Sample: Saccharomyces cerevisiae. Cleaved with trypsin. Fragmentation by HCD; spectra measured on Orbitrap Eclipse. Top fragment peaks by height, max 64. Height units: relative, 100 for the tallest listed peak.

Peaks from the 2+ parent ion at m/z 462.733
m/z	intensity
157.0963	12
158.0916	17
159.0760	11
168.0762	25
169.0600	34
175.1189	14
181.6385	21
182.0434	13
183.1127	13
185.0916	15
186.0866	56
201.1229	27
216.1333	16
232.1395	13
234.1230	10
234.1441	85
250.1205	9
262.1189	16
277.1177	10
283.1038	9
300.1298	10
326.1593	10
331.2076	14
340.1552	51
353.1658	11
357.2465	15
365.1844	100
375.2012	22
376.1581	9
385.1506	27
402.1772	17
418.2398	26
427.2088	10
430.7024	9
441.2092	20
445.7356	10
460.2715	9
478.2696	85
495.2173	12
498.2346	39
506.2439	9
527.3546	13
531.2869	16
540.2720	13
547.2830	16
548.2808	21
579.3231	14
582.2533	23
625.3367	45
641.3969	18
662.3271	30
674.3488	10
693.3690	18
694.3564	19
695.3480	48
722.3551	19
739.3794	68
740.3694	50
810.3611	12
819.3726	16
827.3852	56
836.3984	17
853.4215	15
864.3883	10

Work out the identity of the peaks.
234.14 y2 +SK | 365.18 y3 +M | 478.27 y4 +I | 625.34 y5 +F | 739.38 y6 +N | 853.42 y7 +N | 186.09 b2 +AN | 300.13 b3 +N | 216.13 y2-H2O | 722.36 y6-NH3 | 836.40 y7-NH3 | 168.08 b2-H2O | 169.06 b2-NH3 | 283.10 b3-NH3 | 158.09 a2 | 234.12 internal NF-CO | 262.12 internal NF | 375.20 internal NFI | 376.16 internal NNF | 506.24 internal NFIM

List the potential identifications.
ANNFIMSK, probability 0.99

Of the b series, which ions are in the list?
b2 and b3.

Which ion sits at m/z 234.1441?
m/z 234.1441 is identified as y2, representing the last 2 residues (SK), charge 1+.